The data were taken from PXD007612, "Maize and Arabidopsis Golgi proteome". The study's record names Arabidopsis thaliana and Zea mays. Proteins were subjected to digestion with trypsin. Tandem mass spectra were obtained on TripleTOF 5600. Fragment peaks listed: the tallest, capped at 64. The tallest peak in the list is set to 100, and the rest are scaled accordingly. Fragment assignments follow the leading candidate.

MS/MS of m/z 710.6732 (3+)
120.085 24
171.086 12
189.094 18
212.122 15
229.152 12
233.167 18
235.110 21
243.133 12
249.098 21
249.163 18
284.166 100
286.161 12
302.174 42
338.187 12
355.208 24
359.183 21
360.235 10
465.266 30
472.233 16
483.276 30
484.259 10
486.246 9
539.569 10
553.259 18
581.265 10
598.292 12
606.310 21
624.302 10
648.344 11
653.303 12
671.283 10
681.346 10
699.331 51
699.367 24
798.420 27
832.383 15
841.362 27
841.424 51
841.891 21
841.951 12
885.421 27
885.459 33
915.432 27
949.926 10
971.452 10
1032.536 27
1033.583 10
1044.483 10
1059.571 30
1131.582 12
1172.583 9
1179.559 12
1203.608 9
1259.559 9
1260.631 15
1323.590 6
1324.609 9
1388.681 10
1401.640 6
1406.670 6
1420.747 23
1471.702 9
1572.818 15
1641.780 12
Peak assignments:
189.094 b2
235.110 internal-FS
284.166 b3-H2O
302.174 b3
338.187 y3-NH3
355.208 y3
465.266 y4-H2O
483.276 y4
581.265 y5-NH3
598.292 y5
653.303 y12-H2O++
681.346 y6-H2O
699.331 y6
798.420 y7
832.383 y15-H2O++
841.362 y15++
885.459 y8
971.452 y17++
1032.536 y9
1179.559 y10
1323.590 y12
1324.609 y12 13C
1406.670 y13-CH4SO
First choice: STLFPNFGSM(ox)FSVTDQHAK (prob. 0.99)
PTMs: oxidation on M10 | Precursor mass error: +4.2 ppm | Intensity explained: 46% | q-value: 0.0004